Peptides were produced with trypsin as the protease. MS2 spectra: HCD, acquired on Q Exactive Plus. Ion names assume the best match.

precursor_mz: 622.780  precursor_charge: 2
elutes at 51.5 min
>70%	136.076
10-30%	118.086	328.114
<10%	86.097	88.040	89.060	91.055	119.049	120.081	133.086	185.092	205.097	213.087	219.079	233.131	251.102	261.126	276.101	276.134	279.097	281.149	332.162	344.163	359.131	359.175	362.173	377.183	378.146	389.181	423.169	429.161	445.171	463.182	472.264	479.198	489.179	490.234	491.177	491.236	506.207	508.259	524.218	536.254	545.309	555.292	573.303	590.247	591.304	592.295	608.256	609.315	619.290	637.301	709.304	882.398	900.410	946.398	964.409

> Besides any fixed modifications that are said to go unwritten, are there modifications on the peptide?
Yes, it has oxidation on M4.

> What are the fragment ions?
[(86.097, "Imm-L/I"), (88.040, "Imm-D"), (118.086, "y1"), (120.081, "Imm-F"), (136.076, "Imm-Y"), (185.092, "int(PD-CO)"), (205.097, "b2"), (213.087, "int(PD)"), (219.079, "int(AM(ox))"), (233.131, "int(M(ox)L-CO)"), (251.102, "int(DY-CO)"), (261.126, "int(M(ox)L)"), (276.101, "int(GAM(ox))"), (276.134, "b3"), (279.097, "int(DY)"), (281.149, "y2"), (328.114, "int(PDD)"), (332.162, "int(AM(ox)L)"), (344.163, "int(M(ox)LT-H2O)"), (362.173, "int(M(ox)LT)"), (423.169, "b4"), (429.161, "int(TPDD)"), (491.177, "int(PDDY)"), (508.259, "a5"), (536.254, "b5"), (573.303, "b6-CH4SO"), (590.247, "y5-H2O"), (608.256, "y5"), (619.290, "b6-H2O"), (637.301, "b6"), (709.304, "y6"), (900.410, "b9-CH4SO"), (946.398, "b9-H2O"), (964.409, "b9")]

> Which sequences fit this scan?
{"FGAM(ox)LTPDDYV": "firm"}

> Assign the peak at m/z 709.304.
At m/z 709.304 the ion is y6, which denotes the last 6 residues (TPDDYV), charge 1+.

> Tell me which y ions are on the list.
y1, y2, y5 and y6.

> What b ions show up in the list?
b2, b3, b4, b5, b6 and b9.

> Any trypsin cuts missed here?
None present.